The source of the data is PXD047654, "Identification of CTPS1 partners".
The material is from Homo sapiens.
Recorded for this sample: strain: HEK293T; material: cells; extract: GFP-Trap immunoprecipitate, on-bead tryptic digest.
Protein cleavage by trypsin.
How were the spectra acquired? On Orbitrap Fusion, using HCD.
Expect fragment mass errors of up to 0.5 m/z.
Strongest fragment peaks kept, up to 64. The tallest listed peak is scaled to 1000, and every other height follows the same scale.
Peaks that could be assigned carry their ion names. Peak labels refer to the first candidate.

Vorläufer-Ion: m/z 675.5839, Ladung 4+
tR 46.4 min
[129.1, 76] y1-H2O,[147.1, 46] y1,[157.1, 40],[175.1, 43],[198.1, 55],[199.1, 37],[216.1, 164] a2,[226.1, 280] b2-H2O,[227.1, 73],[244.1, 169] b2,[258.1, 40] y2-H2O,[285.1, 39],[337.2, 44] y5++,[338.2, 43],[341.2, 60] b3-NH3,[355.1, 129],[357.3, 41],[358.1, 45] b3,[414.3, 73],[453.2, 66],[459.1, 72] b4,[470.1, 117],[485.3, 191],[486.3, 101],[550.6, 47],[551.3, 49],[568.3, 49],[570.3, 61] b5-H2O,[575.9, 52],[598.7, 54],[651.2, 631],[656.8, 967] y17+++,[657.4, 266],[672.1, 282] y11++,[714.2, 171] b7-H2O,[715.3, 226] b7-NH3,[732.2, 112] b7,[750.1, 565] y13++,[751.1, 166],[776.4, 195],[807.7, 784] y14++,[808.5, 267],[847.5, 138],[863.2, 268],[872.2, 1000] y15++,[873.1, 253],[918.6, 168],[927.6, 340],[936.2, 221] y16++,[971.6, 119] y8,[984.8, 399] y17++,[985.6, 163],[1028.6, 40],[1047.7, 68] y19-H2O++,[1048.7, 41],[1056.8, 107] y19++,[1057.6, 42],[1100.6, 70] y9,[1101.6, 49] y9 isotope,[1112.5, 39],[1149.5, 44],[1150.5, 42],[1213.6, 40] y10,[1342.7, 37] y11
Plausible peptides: {"NENTEGSPQEDGVELEGLKQRLEK": "99%"}
Mods: none | Chemical formula: C111H183N33O45 | Explained intensity: 59% | Bond coverage: 15 of 23 | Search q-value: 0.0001 | Neutral mass: 2698.306 Da